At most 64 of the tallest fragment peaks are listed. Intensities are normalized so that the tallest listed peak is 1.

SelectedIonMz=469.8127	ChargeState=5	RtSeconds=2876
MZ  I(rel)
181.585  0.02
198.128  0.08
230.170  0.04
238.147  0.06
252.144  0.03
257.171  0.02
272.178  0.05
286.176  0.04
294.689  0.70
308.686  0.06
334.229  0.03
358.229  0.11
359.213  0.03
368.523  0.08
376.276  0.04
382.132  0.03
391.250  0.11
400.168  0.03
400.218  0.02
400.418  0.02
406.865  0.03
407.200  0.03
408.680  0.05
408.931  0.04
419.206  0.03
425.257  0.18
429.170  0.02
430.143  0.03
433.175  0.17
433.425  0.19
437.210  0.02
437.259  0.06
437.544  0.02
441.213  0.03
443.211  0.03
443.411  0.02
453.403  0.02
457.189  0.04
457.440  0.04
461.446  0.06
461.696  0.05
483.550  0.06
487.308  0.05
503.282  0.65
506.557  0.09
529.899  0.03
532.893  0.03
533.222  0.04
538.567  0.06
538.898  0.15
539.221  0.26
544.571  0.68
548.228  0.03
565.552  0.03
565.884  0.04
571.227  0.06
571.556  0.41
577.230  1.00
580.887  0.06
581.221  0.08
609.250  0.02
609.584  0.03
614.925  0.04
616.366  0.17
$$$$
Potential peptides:
- [TMT6plex]-SWINS[Phospho]DDDHHNSDHK[TMT6plex]	likely
- [TMT6plex]-SWINSDDDHHNS[Phospho]DHK[TMT6plex]	long shot
Source protein: Potassium channel K1 (K1, Q8I5E6)
Residues: 1364-1378
Observed mass: 2344.027 Da
Identified fragments (top candidate): y1 376.276, y2++ 257.171, y7+++ 368.523, y8+++ 406.865, y10+++ 483.550, y11+++ 539.221, y12+++ 577.230, y13+++ 614.925, b2 503.282, b3 616.366, intact tag 230.170, y8+++ iso1 407.200

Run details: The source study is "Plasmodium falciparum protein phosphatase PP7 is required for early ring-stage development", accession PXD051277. Sample from Plasmodium falciparum 3D7. Digestion of the proteins employed trypsin. Data were collected with CID fragmentation on Orbitrap Eclipse.